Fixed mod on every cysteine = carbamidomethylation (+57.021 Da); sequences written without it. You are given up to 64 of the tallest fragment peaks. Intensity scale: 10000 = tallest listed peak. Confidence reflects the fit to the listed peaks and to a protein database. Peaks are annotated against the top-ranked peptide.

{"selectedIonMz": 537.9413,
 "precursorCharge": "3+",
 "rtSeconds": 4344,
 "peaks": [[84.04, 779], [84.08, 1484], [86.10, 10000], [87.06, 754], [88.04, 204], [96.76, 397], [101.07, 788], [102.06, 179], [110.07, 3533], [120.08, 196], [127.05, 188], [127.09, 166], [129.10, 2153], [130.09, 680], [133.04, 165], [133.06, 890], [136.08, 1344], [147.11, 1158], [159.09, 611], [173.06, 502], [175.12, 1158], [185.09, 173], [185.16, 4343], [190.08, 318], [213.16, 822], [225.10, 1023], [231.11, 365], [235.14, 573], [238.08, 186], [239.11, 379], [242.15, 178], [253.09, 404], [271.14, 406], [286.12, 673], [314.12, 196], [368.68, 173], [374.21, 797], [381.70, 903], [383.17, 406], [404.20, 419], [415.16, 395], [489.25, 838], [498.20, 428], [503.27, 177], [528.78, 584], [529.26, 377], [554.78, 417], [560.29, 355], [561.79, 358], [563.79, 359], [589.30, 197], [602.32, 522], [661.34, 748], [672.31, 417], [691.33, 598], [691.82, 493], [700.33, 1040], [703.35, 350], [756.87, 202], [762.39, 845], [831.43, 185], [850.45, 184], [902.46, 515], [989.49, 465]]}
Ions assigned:
mz,ion
86.10,L/I immonium
185.16,a2
110.07,H immonium
175.12,y1
700.33,y13++
225.10,int HS
489.25,y4
213.16,b2
374.21,y3
101.07,Q immonium
84.04,Q-NH3 immonium
691.33,y13-H2O++
602.32,y5
902.46,y8
691.82,y13-NH3++
989.49,y9
554.78,y10-H2O++
253.09,int DH
563.79,y10++
88.04,D immonium
756.87,y14++
831.43,y7
242.15,int QL
Likeliest peptide: VIGTDHSATQLDQAR
Posterior probability: 99%
Molecular formula: C66H110N22O25
Calculated mass: 1610.8012 Da
Error: +0.5 ppm
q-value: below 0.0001
Source protein: Methyltransferase type 11 domain-containing protein (TRIADDRAFT_60934, B3S9J8)

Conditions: Sample source (organism): Trichoplax sp. H2. The digesting enzyme was trypsin. Acquisition details: instrument Q Exactive, fragmentation HCD.